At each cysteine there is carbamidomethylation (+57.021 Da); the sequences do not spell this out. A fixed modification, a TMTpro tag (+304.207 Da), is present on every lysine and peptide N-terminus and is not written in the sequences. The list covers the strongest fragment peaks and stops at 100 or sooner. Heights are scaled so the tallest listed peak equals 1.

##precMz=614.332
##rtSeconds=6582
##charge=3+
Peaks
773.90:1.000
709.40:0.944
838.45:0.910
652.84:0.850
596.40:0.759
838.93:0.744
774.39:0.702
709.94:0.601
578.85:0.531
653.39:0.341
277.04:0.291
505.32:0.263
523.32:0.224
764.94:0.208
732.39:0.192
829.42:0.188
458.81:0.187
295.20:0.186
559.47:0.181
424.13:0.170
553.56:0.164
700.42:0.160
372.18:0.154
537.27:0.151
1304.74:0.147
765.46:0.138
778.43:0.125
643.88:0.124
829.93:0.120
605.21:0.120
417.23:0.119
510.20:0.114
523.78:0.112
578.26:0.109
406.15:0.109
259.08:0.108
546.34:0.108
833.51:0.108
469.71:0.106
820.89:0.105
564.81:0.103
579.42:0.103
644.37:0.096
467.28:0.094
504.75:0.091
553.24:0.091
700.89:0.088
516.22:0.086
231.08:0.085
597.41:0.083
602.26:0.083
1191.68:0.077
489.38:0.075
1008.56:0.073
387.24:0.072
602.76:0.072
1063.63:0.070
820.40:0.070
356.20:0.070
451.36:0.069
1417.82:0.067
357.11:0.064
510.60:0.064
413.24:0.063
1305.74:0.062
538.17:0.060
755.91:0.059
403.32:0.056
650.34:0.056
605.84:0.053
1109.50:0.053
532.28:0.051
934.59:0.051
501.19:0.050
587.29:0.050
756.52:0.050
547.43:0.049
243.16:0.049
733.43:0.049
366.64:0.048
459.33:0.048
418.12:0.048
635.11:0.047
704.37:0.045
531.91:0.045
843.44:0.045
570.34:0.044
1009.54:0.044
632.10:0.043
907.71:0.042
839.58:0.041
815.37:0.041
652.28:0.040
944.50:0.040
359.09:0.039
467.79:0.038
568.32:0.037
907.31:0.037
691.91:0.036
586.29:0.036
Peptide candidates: {"ALGWTTEQILEEF": "90%"}
Modifications: only the fixed ones
Intensity explained: 52%
Bonds covered: 11 of 12
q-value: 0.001
Termini: one end was not made by the enzyme
Residues whose order the peaks leave open: A1-L2
Fragment annotation: y2-18 = 277.04, y2 = 295.20, y3-18 = 406.15, y3 = 424.13, b6-18^2 = 458.81, b6^2 = 467.79, b2 = 489.38, b7-18^2 = 523.32, b7^2 = 532.28, y4 = 537.27, y4+i = 538.17, b3 = 546.34, b3+i = 547.43, b8^2 = 596.40, b9-18^2 = 643.88, y5 = 650.34, b9^2 = 652.84, b10-18^2 = 700.42, b10^2 = 709.40, b4 = 732.39, b4+i = 733.43, b11-18^2 = 764.94, b11^2 = 773.90, y6 = 778.43, b12-18^2 = 829.42, b5 = 833.51, b12^2 = 838.45, y7 = 907.31, b6 = 934.59, y8 = 1008.56, y8+i = 1009.54, b7 = 1063.63, y9 = 1109.50, b8 = 1191.68, b9 = 1304.74, b9+i = 1305.74, b10 = 1417.82

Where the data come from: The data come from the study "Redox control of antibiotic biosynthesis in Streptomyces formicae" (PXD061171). Sample organism: Streptomyces formicae. Sample conditions: material: whole-cell biomass; medium: SFM agar; time: 5 days growth. The peptides result from digestion with trypsin. Instrument: Orbitrap Eclipse; fragmentation: CID. The fragment scans are low resolution (about ±0.5 m/z).